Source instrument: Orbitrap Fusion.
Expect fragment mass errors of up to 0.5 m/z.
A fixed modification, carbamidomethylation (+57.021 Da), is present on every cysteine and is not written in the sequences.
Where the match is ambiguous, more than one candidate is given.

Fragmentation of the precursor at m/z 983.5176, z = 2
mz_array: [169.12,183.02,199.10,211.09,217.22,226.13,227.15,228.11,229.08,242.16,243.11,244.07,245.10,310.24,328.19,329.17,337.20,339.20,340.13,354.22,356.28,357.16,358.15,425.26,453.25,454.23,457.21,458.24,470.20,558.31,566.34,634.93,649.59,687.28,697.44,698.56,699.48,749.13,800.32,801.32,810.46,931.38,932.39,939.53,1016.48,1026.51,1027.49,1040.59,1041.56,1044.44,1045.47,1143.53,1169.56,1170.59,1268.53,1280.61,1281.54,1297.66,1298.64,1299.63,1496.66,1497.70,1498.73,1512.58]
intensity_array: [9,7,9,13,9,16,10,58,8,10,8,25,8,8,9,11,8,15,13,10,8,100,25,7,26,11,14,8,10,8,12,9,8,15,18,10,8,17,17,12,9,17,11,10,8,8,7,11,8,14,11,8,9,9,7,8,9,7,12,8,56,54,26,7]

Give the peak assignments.
226.13 y2+; 354.22 y3+; 566.34 y5+; 697.44 y6+; 810.46 y7+; 939.53 y8+; 1040.59 y9+; 1169.56 y10+; 1298.64 y11+; 1496.66 y13+; 749.13 y13++; 228.11 b2+; 357.16 b3+; 470.20 b4+; 1027.49 b9+; 337.20 y3-NH3+; 1280.61 y11-H2O+; 211.09 b2-NH3+; 339.20 b3-H2O+; 329.17 a3+; 453.25 y4+ or b4-NH3+; 358.15 b3+ isotope; 698.56 y6+ isotope; 1041.56 y9+ isotope; 1299.63 y11+ isotope; 1497.70 y13+ isotope

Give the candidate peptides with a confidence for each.
INELPTEETEIMIVQAK(+8)
Certainty: 99%

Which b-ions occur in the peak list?
b2, b3, b4 and b9.

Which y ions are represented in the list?
y2, y3, y5, y6, y7, y8, y9, y10, y11 and y13.

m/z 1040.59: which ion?
At m/z 1040.59 the ion is y9+, which denotes the last 9 residues (TEIMIVQAK), charge 1+.